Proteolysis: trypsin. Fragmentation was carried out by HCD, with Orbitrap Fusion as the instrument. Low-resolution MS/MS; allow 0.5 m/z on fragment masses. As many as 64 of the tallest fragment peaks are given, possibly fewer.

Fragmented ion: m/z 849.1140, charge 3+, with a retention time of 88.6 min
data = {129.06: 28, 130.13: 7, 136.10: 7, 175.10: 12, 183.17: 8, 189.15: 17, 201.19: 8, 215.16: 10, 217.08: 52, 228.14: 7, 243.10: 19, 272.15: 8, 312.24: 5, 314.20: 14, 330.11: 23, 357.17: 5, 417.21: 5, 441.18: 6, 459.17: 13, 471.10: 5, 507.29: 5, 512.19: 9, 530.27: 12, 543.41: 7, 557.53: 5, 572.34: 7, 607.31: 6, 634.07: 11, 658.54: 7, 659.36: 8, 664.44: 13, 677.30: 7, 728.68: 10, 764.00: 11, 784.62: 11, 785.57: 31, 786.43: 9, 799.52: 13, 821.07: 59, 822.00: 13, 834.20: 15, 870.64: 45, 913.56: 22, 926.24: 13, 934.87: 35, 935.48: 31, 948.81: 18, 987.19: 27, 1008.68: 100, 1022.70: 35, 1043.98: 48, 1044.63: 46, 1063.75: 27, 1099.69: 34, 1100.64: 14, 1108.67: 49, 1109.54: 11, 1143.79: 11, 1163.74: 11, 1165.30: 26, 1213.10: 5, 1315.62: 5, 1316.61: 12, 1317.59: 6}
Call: SELEAFEVALENVRPTVEVK(carb)SR, probability 65%
Precursor neutral mass: 2544.320 Da
Matched peaks: 175.10 [y1]; 189.15 [a2]; 217.08 [b2]; 312.24 [b3-H2O]; 330.11 [b3]; 441.18 [b4-H2O]; 459.17 [b4]; 512.19 [b5-H2O]; 530.27 [b5]; 607.31 [y10++]; 659.36 [b6-H2O]; 664.44 [y11++]; 677.30 [b6]; 728.68 [y12++]; 785.57 [y13++]; 821.07 [y14++]; 834.20 [b15-H2O++]; 870.64 [y15++]; 926.24 [y16-H2O++]; 934.87 [y16++]; 1008.68 [y17++]; 1043.98 [y18++]; 1099.69 [y19-H2O++]; 1108.67 [y19++]; 1165.30 [y20++]; 1315.62 [b12-NH3]